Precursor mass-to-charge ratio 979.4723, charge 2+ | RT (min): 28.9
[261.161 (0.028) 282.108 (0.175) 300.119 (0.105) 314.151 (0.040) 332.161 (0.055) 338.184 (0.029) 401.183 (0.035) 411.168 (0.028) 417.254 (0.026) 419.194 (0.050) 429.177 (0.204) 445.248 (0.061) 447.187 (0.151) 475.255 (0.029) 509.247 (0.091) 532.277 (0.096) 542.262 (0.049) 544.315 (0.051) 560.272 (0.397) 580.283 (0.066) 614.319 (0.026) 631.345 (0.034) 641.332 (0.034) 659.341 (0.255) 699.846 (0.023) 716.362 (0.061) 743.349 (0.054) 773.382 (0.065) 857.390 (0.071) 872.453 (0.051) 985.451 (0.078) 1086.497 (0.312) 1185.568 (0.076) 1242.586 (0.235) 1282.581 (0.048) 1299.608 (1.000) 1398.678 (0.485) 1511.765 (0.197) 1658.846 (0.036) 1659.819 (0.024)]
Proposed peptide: DPSFLVGGVTQNYAGNYR, 0.99
Modifications: none | Elemental formula: C87H128N24O28 | Precursor error: -1.5 ppm | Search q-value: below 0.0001 | Measured neutral mass: 1956.930 Da | Stretches of unproven order: D1-S3, G15-N16, Y17-R18
Fragment annotation:
* 261.16 = internal-FL
* 282.11 = b3-H2O+
* 300.12 = b3+
* 314.15 = internal-PSF-H2O
* 332.16 = internal-PSF
* 338.18 = y2+
* 419.19 = a4+
* 429.18 = b4-H2O+
* 445.25 = internal-PSFL
* 447.19 = b4+
* 509.25 = y4+
* 532.28 = a5+
* 542.26 = b5-H2O+
* 544.32 = internal-PSFLV
* 560.27 = b5+
* 580.28 = y5+
* 631.35 = a6+
* 641.33 = b6-H2O+
* 659.34 = b6+
* 699.85 = y13++
* 716.36 = b7+
* 743.35 = y6+
* 773.38 = b8+
* 857.39 = y7+
* 872.45 = b9+
* 985.45 = y8+
* 1086.50 = y9+
* 1185.57 = y10+
* 1242.59 = y11+
* 1282.58 = y12-NH3+
* 1299.61 = y12+
* 1398.68 = y13+
* 1511.77 = y14+

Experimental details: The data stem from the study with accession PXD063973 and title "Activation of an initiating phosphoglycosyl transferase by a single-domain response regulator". Sampled organism(s): Myxococcus xanthus DK 1622. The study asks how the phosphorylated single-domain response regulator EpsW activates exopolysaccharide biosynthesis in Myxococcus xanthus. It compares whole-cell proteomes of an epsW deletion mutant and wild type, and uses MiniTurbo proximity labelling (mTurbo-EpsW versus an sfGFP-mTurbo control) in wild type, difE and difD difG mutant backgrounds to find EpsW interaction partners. Recorded for this sample: strain: DK1622 background; material: cells. The proteins underwent trypsin digestion. Acquired on Orbitrap Exploris 480 with HCD.